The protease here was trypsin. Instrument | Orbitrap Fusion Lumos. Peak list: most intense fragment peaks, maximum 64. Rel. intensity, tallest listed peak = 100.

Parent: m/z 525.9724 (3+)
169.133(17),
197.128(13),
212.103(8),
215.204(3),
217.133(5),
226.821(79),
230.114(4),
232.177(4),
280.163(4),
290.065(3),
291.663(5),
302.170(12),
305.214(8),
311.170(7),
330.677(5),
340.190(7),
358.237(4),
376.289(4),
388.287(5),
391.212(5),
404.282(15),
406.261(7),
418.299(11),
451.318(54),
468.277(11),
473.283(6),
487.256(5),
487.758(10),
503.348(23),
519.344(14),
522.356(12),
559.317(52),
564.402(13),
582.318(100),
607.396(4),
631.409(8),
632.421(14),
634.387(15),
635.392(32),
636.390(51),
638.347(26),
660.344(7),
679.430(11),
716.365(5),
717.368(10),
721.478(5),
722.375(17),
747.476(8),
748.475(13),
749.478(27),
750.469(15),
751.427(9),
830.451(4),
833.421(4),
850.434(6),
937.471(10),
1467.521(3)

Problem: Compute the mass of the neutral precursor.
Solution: Take the m/z, subtract 1.00728, multiply what remains by 3, and you get 1574.895 Da.

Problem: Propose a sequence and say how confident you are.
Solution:
1. (tmtpro)-YNPFADLK(tmtpro) | 0.99

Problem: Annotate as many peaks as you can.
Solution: y1 +K(tmtpro) at 451.32; y2 +L at 564.40; y3 +D at 679.43; y4 +A at 750.47; b1 +(tmtpro)-Y at 468.28; b2 +N at 582.32; cleaved tag at 305.21